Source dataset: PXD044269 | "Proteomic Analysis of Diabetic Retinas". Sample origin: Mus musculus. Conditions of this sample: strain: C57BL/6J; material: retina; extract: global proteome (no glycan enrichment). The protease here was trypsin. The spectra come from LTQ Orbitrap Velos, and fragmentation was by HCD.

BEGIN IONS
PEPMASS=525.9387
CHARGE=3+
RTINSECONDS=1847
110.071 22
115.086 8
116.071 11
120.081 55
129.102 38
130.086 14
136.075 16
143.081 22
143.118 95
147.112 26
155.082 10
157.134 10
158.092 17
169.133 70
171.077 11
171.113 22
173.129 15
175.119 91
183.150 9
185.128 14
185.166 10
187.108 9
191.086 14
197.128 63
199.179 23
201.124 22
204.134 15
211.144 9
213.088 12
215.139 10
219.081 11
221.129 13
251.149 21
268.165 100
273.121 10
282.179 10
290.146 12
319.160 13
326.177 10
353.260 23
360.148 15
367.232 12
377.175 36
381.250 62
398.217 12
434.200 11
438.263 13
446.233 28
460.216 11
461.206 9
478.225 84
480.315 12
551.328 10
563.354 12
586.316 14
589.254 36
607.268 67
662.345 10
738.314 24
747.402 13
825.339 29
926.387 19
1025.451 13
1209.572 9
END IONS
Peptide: GLPVALVTSMETSDR
Certainty: firm, 99%
Elemental formula: C66H114N18O24S | Theoretical neutral mass: 1574.7974 Da | Intensity explained: 67% | Order taken from the database: G1-L2
Peak assignments:
| m/z | ion |
|---|---|
| 143.12 | a_2 |
| 157.13 | int AL-CO |
| 158.09 | y_1-NH3 |
| 169.13 | int PV-CO |
| 171.11 | b_2 |
| 173.13 | int VT-CO |
| 175.12 | y_1 |
| 183.15 | int LP-CO |
| 185.13 | int AL |
| 191.09 | int SM-CO |
| 197.13 | int PV |
| 201.12 | int VT |
| 211.14 | int LP |
| 219.08 | int SM |
| 268.17 | b_3 |
| 273.12 | y_2-NH3 |
| 290.15 | y_2 |
| 360.15 | y_3-NH3 |
| 367.23 | b_4 |
| 377.18 | y_3 |
| 381.25 | int LPVA |
| 438.26 | b_5 |
| 460.22 | y_4-H2O |
| 461.21 | y_4-NH3 |
| 478.23 | y_4 |
| 480.32 | int PVALV |
| 589.25 | y_5-H2O |
| 607.27 | y_5 |
| 738.31 | y_6 |
| 825.34 | y_7 |
| 926.39 | y_8 |
| 1025.45 | y_9 |
| 1209.57 | y_11 |